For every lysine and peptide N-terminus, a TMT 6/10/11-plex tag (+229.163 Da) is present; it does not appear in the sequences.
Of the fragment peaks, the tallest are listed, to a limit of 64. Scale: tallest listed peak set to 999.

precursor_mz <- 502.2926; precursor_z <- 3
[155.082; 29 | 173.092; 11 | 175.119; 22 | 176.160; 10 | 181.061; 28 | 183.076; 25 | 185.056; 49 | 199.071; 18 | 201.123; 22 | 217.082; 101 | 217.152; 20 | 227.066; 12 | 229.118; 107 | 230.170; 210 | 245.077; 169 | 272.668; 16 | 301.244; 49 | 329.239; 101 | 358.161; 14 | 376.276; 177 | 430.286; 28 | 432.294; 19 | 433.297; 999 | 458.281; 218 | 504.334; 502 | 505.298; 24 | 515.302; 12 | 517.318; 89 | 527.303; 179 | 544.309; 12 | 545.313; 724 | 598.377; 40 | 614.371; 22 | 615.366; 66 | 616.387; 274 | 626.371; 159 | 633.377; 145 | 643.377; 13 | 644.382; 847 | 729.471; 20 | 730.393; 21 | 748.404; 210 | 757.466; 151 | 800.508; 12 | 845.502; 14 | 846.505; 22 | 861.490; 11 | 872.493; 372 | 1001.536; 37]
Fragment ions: 376.276 [y1 +K], 433.297 [y2 +G], 217.152 [y2++], 504.334 [y3 +A], 633.377 [y4 +E], 748.404 [y5 +D], 861.490 [y6 +I], 329.239 [b1 +V], 458.281 [b2 +E], 545.313 [b3 +S], 644.382 [b4 +V], 757.466 [b5 +I], 872.493 [b6 +D], 1001.536 [b7 +E], 615.366 [y4-H2O], 730.393 [y5-H2O], 527.303 [b3-H2O], 626.371 [b4-H2O], 301.244 [a1], 430.286 [a2], 517.318 [a3], 616.387 [a4], 729.471 [a5], 199.071 [internal-ES-H2O], 201.123 [internal-ID-CO], 217.082 [internal-ES], 227.066 [internal-DE-H2O], 229.118 [internal-ID], 245.077 [internal-DE], 358.161 [internal-IDE], 230.170 [tag ion]
Best candidate: VESVIDEAGK
Certainty: 99%
Formula: C60[13C]8H115N13[15N]2O22 | Calculated mass: 1503.8550 Da | Matched intensity: 94% | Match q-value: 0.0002 | Protein's organism: Drosophila melanogaster

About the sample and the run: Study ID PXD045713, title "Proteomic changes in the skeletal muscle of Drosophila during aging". The specimen is from Drosophila melanogaster. Recorded for this sample: run type: fraction series; strain: w1118; material: thorax (skeletal muscle), male; mixed conditions: age 1 week and 8 weeks; fraction: 8. The protease here was trypsin. Data were collected with HCD fragmentation on Orbitrap Fusion.